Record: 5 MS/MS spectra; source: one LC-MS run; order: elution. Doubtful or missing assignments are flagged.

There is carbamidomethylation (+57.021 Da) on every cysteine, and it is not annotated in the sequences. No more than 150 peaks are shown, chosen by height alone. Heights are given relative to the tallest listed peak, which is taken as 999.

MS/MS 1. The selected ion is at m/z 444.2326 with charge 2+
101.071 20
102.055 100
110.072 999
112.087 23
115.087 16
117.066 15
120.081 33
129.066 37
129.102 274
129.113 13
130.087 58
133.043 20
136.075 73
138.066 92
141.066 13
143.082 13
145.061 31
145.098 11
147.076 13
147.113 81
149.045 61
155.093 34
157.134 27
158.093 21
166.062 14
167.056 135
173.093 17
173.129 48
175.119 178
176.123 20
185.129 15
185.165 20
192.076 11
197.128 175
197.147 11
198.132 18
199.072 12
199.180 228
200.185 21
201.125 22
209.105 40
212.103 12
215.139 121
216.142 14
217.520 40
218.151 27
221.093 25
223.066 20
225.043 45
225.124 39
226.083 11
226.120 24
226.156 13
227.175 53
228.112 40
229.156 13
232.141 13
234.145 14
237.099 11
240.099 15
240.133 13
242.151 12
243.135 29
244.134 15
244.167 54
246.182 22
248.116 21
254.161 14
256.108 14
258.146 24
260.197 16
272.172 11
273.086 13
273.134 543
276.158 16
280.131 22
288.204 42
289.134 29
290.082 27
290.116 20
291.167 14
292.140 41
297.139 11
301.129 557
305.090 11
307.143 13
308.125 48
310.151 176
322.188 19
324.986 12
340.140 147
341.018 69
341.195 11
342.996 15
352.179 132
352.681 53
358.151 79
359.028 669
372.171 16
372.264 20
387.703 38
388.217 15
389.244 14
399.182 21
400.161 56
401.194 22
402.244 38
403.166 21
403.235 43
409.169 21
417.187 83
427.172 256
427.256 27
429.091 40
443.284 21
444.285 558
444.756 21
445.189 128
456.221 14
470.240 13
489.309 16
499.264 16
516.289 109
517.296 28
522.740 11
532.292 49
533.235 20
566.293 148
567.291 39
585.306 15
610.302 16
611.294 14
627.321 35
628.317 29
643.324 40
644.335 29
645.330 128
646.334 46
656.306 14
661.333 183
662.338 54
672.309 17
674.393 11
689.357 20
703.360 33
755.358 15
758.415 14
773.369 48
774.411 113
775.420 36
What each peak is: [(175.119, "y1"), (645.330, "y5"), (215.139, "a2"), (516.289, "y4"), (102.055, "a1"), (646.334, "y5 13C"), (288.204, "y2"), (225.124, "b2-H2O"), (402.244, "y3"), (627.321, "y5-H2O"), (243.135, "b2"), (517.296, "y4 13C"), (112.087, "imm(R-NH3)"), (158.093, "y1-NH3"), (176.123, "y1 13C"), (372.171, "b3"), (499.264, "y4-NH3"), (758.415, "y6"), (216.142, "a2 13C"), (129.113, "imm(R)")]
Call: ELENNIR
Match probability: 90%
Alternative assignments: none in contention
Monoisotopic mass: 886.4508 Da | Mass error: -0.2 ppm | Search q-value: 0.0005 | Protein: Protein kinase C epsilon type (PRKCE, Q02156) | Protein positions: 358-364 | Measured neutral mass: 886.451 Da | Residues the ladder does not order: none

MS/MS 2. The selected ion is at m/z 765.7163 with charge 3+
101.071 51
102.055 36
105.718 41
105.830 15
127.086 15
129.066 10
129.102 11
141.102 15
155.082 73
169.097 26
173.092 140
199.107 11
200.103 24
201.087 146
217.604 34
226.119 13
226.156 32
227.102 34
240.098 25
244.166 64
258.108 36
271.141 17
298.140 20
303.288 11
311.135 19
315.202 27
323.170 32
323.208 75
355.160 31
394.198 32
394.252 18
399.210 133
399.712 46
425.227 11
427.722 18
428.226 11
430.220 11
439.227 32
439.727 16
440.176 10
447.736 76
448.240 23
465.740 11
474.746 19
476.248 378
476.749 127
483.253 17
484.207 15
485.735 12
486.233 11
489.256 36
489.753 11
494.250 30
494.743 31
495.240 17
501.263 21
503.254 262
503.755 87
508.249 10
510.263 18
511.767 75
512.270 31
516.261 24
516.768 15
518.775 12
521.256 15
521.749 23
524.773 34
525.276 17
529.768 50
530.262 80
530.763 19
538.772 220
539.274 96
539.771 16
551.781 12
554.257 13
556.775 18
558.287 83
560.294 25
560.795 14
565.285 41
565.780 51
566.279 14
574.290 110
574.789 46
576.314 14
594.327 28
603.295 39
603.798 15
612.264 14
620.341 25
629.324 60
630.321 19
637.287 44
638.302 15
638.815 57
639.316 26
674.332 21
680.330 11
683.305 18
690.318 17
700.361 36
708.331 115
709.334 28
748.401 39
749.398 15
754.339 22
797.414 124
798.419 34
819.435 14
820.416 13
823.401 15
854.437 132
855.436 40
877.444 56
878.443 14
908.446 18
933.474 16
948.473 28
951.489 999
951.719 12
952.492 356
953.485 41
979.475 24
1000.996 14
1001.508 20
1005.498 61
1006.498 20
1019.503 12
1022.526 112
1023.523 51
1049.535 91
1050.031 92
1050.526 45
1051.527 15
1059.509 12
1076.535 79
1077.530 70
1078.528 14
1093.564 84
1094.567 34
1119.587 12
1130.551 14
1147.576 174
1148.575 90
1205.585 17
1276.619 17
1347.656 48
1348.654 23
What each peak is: [(1147.576, "y9"), (708.331, "y11-NH3(2+)"), (574.290, "y9(2+)"), (1148.575, "y9 13C"), (638.815, "b11(2+)"), (565.780, "b10-H2O(2+)"), (101.071, "imm(Q)"), (1347.656, "b12"), (574.789, "y9(2+) 13C"), (565.285, "y9-H2O(2+)"), (102.055, "imm(E)"), (355.160, "b4-NH3"), (948.473, "y7"), (639.316, "b11(2+) 13C"), (1348.654, "b12 13C"), (674.332, "b12(2+)"), (1001.508, "y8-H2O"), (474.746, "y7(2+)"), (510.263, "y8(2+)"), (1276.619, "b11"), (1130.551, "b10-H2O"), (566.279, "b10-H2O(2+) 13C"), (1019.503, "y8"), (465.740, "y7-H2O(2+)")]
Call: GSNLYSQLERQAWGSWEKR
Match probability: 60%
Alternative assignments: none in contention
Measured neutral mass: 2294.127 Da

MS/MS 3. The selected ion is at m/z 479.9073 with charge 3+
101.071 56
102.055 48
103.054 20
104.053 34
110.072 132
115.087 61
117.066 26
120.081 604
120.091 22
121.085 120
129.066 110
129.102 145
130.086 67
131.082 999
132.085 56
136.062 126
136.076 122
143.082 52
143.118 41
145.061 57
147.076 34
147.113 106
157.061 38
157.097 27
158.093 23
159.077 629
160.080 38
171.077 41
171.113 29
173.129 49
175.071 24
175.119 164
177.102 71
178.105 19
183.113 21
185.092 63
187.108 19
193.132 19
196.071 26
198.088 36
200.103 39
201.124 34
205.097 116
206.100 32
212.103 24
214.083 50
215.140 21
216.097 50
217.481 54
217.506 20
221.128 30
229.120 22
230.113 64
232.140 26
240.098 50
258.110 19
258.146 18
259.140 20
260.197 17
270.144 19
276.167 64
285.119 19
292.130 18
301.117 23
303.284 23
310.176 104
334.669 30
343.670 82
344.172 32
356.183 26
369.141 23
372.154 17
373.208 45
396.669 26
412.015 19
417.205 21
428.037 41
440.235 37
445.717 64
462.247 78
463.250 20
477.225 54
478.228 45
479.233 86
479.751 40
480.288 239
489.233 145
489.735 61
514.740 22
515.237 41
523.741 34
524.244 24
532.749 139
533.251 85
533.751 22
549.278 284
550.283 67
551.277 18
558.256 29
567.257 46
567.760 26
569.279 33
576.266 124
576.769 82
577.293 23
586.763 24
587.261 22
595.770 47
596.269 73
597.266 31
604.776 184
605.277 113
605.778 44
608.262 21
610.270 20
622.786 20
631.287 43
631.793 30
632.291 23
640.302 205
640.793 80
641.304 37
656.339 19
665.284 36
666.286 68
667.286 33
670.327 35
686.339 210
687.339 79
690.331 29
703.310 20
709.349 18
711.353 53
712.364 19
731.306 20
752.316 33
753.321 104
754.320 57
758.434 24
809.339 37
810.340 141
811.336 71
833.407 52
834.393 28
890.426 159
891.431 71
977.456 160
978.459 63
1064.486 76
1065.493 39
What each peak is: [(175.119, "y1"), (110.072, "imm(H)"), (596.269, "b5-H2O"), (101.071, "a1"), (711.353, "y6"), (240.098, "b2-NH3"), (102.055, "imm(E)"), (440.235, "y3"), (569.279, "y4"), (356.183, "y6(2+)"), (369.141, "b3-NH3"), (158.093, "y1-NH3"), (709.349, "b6-H2O")]
Call: QQELDLAAEQHR
Match probability: 90%
Alternative assignments: none in contention
Monoisotopic mass: 1436.7008 Da | Mass error: -0.5 ppm | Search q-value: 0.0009 | Protein: Triple functional domain protein (TRIO, O75962) | Protein positions: 889-900 | Measured neutral mass: 1436.700 Da | Residues the ladder does not order: Q1-L6, Q10-H11
Likely co-fragmented peptide: SAAGSSSGFHSWTR, 3+, precursor 479.89. Ions: b2 159.077, b3 230.113, y2 276.167, y3 462.247, y4 549.278, y5 686.339, b9 752.316, y6 833.407, y7 890.426, y8 977.456, y9 1064.486

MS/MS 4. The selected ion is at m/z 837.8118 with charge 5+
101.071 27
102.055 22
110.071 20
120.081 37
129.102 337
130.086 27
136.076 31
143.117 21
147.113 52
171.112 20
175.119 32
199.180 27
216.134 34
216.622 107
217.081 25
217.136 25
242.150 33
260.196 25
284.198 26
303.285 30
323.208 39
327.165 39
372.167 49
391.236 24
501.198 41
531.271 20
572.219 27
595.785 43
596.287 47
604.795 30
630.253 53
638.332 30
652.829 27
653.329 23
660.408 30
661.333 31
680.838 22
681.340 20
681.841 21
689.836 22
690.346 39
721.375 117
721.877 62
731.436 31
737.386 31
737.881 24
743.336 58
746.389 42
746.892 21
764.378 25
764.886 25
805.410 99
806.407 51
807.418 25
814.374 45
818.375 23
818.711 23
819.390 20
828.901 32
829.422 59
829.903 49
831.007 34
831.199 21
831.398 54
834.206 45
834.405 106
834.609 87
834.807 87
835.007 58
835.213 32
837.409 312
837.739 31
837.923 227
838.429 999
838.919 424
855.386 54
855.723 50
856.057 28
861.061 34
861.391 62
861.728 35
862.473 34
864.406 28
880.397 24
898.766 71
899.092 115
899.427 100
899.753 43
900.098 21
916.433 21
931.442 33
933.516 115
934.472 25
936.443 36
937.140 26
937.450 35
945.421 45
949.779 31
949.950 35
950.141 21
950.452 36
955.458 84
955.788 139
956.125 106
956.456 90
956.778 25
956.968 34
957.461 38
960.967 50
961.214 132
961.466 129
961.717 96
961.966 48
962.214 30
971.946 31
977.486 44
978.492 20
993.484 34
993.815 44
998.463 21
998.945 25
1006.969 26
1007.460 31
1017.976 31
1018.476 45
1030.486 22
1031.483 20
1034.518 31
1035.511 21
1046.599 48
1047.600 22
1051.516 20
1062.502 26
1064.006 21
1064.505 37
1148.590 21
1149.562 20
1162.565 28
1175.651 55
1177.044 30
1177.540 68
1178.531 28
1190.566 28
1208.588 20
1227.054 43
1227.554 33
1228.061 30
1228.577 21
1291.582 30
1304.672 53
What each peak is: [(129.102, "y1-H2O"), (955.788, "y25(3+) 13C"), (899.092, "y23(3+) 13C"), (956.125, "y25(3+) 13C2"), (834.405, "p-NH3(5+)"), (899.427, "y23(3+) 13C2"), (805.410, "y7"), (956.456, "y25(3+) 13C3"), (834.609, "p-NH3(5+) 13C"), (834.807, "p-NH3(5+) 13C2"), (955.458, "y25(3+)"), (898.766, "y23(3+)"), (1177.540, "y10"), (861.391, "y22(3+) 13C"), (835.007, "p-NH3(5+) 13C3"), (147.113, "y1"), (806.407, "y7 13C"), (596.287, "b11-NH3(2+)"), (834.206, "p-H2O(5+)"), (1018.476, "y17(2+) 13C"), (595.785, "b11-H2O(2+)"), (1227.054, "y21(2+)"), (746.389, "b14(2+)"), (690.346, "y6-H2O"), (327.165, "b3-H2O"), (323.208, "internal KPP"), (120.081, "imm(F)"), (936.443, "y24(3+)"), (861.728, "y22(3+) 13C2"), (861.061, "y22(3+)"), (1227.554, "y21(2+) 13C"), (737.386, "b14-H2O(2+)"), (661.333, "b12(2+)"), (1017.976, "y17(2+)"), (604.795, "b11(2+)"), (1228.061, "y21(2+) 13C2"), (1190.566, "b11-H2O"), (130.086, "y1-NH3"), (652.829, "b12-NH3(2+)"), (101.071, "imm(Q)"), (1062.502, "y9"), (284.198, "internal IGI"), (260.196, "y2"), (217.081, "b2"), (391.236, "y3"), (737.881, "b14-H2O(2+) 13C"), (818.375, "y21(3+)"), (653.329, "b12-NH3(2+) 13C"), (818.711, "y21(3+) 13C"), (102.055, "a1"), (680.838, "b13-H2O(2+)"), (689.836, "b13(2+)"), (746.892, "b14(2+) 13C"), (681.841, "b13-H2O(2+) 13C2"), (916.433, "y8-H2O"), (531.271, "b10-H2O(2+)"), (681.340, "b13-H2O(2+) 13C"), (110.071, "imm(H)"), (1208.588, "b11")]
Call: ESKPPKPADEEIGIIQTSTEHTFSEQKDQEPTTDMLK
Match probability: 90%
Alternative assignments: none in contention
Monoisotopic mass: 4184.0107 Da | Mass error: +2.8 ppm | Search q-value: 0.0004 | Protein: Microtubule-associated protein 2 (MAP2, P11137) | Protein positions: 459-495 | Measured neutral mass: 4184.023 Da | Residues the ladder does not order: E1-S2, K3-E11, T17-E20, H21-K27, Q29-E30, P31-D34
Likely co-fragmented peptide: FSHEEIAMATVTALR, 2+, precursor 838.43. Ions: y1 175.119, b3 372.167, b5 630.253, y6 660.408, y7 731.436, b6 743.336, b7 814.374, y9 933.516, y10 1046.599, y11 1175.651

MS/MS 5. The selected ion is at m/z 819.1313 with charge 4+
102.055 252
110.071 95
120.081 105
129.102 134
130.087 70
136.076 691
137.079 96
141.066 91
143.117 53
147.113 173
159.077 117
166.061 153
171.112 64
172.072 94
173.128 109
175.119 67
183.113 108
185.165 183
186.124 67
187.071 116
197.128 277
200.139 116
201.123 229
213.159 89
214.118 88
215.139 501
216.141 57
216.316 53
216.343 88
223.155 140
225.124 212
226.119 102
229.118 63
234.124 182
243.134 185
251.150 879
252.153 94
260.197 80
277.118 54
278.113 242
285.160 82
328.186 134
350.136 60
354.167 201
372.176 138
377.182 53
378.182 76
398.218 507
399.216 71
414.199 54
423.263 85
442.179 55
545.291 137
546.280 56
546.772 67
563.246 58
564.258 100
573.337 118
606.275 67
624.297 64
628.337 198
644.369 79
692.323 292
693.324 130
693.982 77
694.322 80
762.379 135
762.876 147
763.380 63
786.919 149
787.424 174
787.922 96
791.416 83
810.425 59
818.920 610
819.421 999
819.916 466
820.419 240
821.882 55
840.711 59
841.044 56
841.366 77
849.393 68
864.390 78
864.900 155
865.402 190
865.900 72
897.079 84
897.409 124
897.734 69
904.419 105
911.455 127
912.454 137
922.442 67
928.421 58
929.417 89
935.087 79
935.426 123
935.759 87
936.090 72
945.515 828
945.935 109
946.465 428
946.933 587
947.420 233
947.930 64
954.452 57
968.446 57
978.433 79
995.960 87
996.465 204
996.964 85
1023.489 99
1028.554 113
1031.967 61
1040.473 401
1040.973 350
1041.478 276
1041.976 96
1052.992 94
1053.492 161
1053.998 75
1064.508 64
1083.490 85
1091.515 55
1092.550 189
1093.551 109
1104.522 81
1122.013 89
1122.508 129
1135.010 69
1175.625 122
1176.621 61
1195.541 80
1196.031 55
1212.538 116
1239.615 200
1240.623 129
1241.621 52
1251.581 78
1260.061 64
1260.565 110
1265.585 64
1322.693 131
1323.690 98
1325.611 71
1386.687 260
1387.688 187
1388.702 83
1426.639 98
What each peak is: [(136.076, "imm(Y)"), (215.139, "a2"), (1040.473, "y17(2+)"), (1040.973, "y17(2+) 13C"), (1041.478, "y17(2+) 13C2"), (102.055, "a1"), (225.124, "b2-H2O"), (354.167, "b3-H2O"), (243.134, "b2"), (147.113, "y1"), (372.176, "b3"), (912.454, "b15(2+)"), (129.102, "y1-H2O"), (1122.508, "y18(2+) 13C"), (897.409, "y22(3+) 13C"), (935.426, "y23(3+) 13C"), (1260.565, "y20(2+) 13C"), (120.081, "imm(F)"), (137.079, "imm(Y) 13C"), (1041.976, "y17(2+) 13C3"), (1122.013, "y18(2+)"), (935.759, "y23(3+) 13C2"), (1083.490, "b18-NH3(2+)"), (897.079, "y22(3+)"), (1195.541, "y19(2+)"), (694.322, "y17(3+) 13C"), (978.433, "y8"), (935.087, "y23(3+)"), (693.982, "y17(3+)"), (936.090, "y23(3+) 13C3"), (1325.611, "b22-H2O(2+)"), (130.087, "y1-NH3"), (849.393, "y7"), (606.275, "y5"), (624.297, "b6-H2O"), (1260.061, "y20(2+)"), (216.141, "a2 13C"), (1091.515, "y9"), (414.199, "internal NGIE")]
Call: ELEVNGIEFYPQKEFDEDLEDKTENDK
Match probability: 99%
Alternative assignments: none in contention
Monoisotopic mass: 3272.4885 Da | Mass error: +2.3 ppm | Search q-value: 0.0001 | Protein: Neuronal-specific septin-3 (SEPTIN3, Q9UH03) | Protein positions: 227-253 | Measured neutral mass: 3272.496 Da | Residues the ladder does not order: E1-L2, G6-I7, P11-F15, D16-D18, D21-K22, T23-D26
Likely co-fragmented peptide: LVDVEELNYWACK, 2+, precursor 819.90. Ions: b2 213.159, b3 328.186, y3 378.182, y4 564.258, y6 841.366, y7 954.452, y9 1212.538, y11 1426.639

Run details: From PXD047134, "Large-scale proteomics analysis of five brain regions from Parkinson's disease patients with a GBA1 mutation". organism=Homo sapiens. The sample: material: brain tissue; clinical group: control. Digestion of the proteins employed trypsin. Fragmentation by HCD; spectra measured on Q Exactive HF.